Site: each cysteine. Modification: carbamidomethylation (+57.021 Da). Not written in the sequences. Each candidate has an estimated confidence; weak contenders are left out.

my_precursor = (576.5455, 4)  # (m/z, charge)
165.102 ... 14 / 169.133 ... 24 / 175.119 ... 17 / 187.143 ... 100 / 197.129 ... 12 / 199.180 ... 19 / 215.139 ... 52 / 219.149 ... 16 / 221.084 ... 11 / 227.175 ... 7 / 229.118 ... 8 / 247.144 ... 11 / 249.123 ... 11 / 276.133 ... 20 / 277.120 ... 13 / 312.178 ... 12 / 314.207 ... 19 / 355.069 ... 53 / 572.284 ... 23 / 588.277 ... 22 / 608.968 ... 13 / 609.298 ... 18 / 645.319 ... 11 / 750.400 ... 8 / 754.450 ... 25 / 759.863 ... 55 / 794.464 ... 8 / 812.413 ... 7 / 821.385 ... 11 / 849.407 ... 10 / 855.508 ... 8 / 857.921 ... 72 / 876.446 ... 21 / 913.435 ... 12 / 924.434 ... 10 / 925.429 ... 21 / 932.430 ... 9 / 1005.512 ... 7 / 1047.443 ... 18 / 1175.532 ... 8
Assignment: TLVFQPVTELKDQTDFEHR (confidence 99%)
Formula: C103H159N27O33
Error: -2.8 ppm
Bonds covered: 10 of 18
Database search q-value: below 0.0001
Precursor neutral mass: 2302.153 Da
Residues the ladder does not order: T1-L2, F4-Q5, P6-V7, T8-L10, T14-E17
Peak annotations:
175.12: y1+
312.18: y2+
932.43: y7+
1047.44: y8+
1175.53: y9+
759.86: y12++
857.92: y14++
572.28: y14+++
215.14: b2+
314.21: b3+
750.40: b13++
849.41: y14-NH3++
913.44: y15-NH3++
197.13: b2-H2O+
187.14: a2+
219.15: internal VF-CO
247.14: internal VF
249.12: internal FE-CO
276.13: internal FQ
277.12: internal FE

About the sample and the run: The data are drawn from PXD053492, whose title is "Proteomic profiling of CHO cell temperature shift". Sampled organism(s): Cricetulus griseus. The digesting enzyme was trypsin. The fragmentation method was HCD, and the measurements were made on Orbitrap Eclipse.